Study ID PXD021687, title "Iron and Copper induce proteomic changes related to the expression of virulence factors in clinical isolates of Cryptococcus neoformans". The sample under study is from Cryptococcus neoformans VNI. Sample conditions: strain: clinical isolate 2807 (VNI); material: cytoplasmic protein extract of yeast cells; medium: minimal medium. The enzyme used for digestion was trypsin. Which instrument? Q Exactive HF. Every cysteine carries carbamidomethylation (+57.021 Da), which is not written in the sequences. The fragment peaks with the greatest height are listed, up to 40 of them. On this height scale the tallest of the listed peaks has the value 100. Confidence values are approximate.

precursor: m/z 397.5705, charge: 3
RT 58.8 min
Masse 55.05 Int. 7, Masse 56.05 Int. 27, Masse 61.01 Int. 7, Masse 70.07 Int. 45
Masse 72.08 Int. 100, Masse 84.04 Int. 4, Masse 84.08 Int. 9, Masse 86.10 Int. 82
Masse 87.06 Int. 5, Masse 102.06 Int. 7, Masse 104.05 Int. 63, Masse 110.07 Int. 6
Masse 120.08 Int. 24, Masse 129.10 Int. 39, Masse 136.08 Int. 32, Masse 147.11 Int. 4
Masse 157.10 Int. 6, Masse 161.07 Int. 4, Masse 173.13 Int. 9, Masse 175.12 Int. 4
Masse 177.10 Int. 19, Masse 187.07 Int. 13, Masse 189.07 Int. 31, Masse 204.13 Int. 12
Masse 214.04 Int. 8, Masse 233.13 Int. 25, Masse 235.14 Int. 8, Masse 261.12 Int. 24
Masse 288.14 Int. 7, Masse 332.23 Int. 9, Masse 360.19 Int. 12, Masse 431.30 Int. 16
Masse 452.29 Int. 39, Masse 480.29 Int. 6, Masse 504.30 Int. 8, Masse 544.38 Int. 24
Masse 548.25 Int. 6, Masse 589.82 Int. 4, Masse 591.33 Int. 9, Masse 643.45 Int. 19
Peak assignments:
mz,ion
147.11,y1 +K
204.13,y2 +G
332.23,y3 +K
431.30,y4 +V
544.38,y5 +I
643.45,y6 +V
452.29,y8 2+ +PY
189.07,b2 +MG
288.14,b3 +V
548.25,b5 +PY
129.10,y1-H2O
161.07,a2
157.10,internal GV
233.13,internal PY-CO
261.12,internal PY
360.19,internal VPY
70.07,Imm-P
72.08,Imm-V
84.08,Imm-K-NH3
86.10,Imm-L/I
104.05,Imm-M
136.08,Imm-Y
Sequence: MGVPYVIVKGK (99%)
Mods: none
Molecular formula: C56H95N13O13S
Calculated monoisotopic mass: 1189.6893 Da
Precursor error: +0.3 ppm
Share of listed intensity explained: 78%
Bonds covered: 8 of 10
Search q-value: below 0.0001
Protein match: 60S ribosomal protein L8 (CNAG_05555, J9VX05)
Protein positions: 175-185
Taxon: Cryptococcus neoformans